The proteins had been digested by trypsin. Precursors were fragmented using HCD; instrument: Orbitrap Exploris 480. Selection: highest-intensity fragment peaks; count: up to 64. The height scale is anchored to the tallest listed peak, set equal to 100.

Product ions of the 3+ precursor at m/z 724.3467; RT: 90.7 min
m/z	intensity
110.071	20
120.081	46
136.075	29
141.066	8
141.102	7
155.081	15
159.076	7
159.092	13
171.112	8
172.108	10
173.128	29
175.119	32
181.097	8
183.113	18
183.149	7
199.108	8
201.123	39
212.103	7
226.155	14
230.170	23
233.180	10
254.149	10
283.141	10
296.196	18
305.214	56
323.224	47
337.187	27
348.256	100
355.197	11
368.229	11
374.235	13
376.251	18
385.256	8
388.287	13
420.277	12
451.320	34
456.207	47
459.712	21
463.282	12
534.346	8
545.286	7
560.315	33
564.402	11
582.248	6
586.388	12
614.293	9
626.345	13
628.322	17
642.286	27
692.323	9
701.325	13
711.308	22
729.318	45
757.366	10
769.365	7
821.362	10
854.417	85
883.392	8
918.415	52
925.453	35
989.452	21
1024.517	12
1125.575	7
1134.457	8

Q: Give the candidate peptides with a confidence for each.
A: [TMTpro]-C[Trioxidation]WSPGVTVAPEM[Oxidation]C[Carbamidomethyl]PIR [fairly confident]

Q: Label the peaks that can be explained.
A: 159.09 imm(W), 175.12 y1, 254.15 int. PGV, 305.21 whole tag, 355.20 int. PGVT, 368.23 y3-NH3, 385.26 y3, 456.21 b1, 459.71 y7^2, 545.29 y4, 614.29 a2, 628.32 y5-CH4SO, 642.29 b2, 692.32 y5, 701.33 a3, 711.31 b3-H2O, 729.32 b3, 757.37 y6-CH4SO, 821.36 y6, 854.42 y7-CH4SO, 883.39 b5, 918.42 y7, 925.45 y8-CH4SO, 989.45 y8, 1024.52 y9-CH4SO, 1125.58 y10-CH4SO

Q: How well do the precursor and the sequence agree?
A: Referenced to the computed m/z of 724.3467, the error is 0.0 ppm.

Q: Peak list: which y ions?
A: y1, y3, y4, y5, y6, y7 and y8.

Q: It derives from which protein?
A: Fibrillin-1 (FBN1, P35555), residues 365 to 380.

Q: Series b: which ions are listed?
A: b1, b2, b3 and b5.